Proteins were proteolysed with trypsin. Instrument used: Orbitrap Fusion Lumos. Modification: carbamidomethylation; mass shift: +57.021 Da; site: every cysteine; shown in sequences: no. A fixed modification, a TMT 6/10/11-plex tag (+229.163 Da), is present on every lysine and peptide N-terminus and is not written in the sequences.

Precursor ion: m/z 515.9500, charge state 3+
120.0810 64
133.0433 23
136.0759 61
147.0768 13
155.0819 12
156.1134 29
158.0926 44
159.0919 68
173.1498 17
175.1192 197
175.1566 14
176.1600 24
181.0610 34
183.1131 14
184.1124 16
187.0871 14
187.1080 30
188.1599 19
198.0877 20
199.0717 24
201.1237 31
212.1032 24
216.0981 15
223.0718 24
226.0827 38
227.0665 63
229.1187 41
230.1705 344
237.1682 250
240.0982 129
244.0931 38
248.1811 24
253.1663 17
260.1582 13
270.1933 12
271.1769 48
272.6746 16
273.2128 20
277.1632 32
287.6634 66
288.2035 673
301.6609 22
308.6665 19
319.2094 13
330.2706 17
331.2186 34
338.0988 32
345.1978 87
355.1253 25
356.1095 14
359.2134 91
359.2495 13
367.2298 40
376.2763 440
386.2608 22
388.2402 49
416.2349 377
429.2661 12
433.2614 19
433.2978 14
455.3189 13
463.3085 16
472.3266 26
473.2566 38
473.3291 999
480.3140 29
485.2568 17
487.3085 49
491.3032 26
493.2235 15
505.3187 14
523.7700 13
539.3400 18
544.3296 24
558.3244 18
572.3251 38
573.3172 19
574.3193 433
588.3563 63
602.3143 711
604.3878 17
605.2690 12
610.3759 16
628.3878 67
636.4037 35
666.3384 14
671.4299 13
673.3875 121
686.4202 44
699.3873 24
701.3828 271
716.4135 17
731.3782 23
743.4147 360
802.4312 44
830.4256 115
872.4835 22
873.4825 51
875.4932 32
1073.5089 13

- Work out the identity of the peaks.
  473.33: y2
602.31: b3
376.28: y1
574.32: a3
416.23: b2
230.17: whole tag
701.38: b4
237.17: y2++
673.39: a4
830.43: b5
359.21: b1
159.09: imm W
588.36: y3
388.24: a2
802.43: a5
229.12: internal VE
244.09: internal QD
331.22: a1
201.12: internal VE-CO
699.39: y4-NH3
716.41: y4
216.10: internal QD-CO
455.32: y2-H2O
1073.51: b7
359.25: y1-NH3

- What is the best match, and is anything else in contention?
  EGWVEQDPK - 0.99

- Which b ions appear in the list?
  b1, b2, b3, b4, b5 and b7.

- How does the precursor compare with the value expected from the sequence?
  Theoretical m/z 515.9486; mass error +2.7 ppm.